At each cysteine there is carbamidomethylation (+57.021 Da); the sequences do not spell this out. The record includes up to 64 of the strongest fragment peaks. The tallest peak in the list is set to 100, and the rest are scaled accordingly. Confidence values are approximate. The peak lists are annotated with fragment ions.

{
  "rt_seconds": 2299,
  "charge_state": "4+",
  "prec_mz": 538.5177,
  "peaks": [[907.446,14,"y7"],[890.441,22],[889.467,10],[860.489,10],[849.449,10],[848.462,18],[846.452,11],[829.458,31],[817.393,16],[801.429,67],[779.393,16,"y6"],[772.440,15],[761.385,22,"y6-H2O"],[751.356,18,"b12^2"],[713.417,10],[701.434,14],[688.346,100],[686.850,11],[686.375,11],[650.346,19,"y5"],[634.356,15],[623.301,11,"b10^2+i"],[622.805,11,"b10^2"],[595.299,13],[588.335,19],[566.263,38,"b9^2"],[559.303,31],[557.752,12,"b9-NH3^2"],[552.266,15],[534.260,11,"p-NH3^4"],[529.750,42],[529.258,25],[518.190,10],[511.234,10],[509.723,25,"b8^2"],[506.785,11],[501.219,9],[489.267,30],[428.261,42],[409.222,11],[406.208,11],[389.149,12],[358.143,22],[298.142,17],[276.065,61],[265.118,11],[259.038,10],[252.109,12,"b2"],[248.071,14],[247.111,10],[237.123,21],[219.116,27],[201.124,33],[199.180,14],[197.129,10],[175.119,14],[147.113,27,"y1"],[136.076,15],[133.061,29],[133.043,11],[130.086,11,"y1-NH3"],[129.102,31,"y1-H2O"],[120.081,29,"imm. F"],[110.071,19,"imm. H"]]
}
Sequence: NHEQDKEHLIQELNFEK
Assignment confidence: 90%
Other possibilities: none
Mods: none; Backbone bonds with an ion: 7 of 16; From protein: RB1-inducible coiled-coil protein 1 (Rb1cc1, Q9ESK9); Order taken from the database: N1-H2, E3-H8, L13-E16

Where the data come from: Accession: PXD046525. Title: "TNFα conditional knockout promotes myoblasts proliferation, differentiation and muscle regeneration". Sample from Mus musculus. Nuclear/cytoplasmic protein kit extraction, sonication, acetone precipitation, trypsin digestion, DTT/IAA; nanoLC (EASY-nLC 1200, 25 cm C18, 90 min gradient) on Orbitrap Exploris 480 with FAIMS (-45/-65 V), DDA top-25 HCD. Proteolysis was carried out with trypsin. These are HCD spectra acquired on Orbitrap Exploris 480.